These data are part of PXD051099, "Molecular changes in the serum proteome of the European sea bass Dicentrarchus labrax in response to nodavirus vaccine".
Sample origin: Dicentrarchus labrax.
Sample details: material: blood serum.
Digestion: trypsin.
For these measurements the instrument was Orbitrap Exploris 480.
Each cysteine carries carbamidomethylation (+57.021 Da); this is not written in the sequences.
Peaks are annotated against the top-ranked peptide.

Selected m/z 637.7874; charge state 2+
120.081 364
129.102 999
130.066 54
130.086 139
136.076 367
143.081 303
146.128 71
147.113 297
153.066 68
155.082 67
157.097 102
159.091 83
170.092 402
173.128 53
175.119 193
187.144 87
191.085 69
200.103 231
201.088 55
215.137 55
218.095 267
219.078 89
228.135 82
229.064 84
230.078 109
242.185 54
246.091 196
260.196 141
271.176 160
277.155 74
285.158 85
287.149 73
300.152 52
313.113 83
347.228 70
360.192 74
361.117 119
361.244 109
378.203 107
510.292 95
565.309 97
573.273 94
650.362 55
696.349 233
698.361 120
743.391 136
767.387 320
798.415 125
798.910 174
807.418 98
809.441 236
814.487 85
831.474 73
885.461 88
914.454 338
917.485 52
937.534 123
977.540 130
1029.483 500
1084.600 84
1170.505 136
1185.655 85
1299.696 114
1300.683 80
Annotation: 120.081: F immonium, 136.076: Y immonium, 175.119: y1+, 218.095: a2+, 229.064: b2-NH3+, 246.091: b2+, 361.117: b3+, 565.309: y4+, 696.349: y5+, 767.387: y6+, 914.454: y7+, 1029.483: y8+
Peptide call: NMDFAMNLYR
Probability: 0.99
Molecular formula: C55H83N15O16S2 | Calculated mass: 1273.5584 Da | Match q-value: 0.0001 | Protein match: Serpin peptidase inhibitor, clade A (alpha-1 antiproteinase, antitrypsin), member 10b (serpina10b, A0A8C4EM21) | Species: Dicentrarchus labrax | Order not shown by the fragments: N1-M2, N7-Y9
Probable second peptide in the scan: AAGVQWNTFKGLEYSLK, charge 3, m/z 638.00; its peaks: 143.081: b2+, 147.113: y1+, 200.103: b3+, 260.196: y2+, 347.228: y3+, 510.292: y4+, 809.441: y7+, 937.534: y8+, 1084.600: y9+, 1185.655: y10+, 1299.696: y11+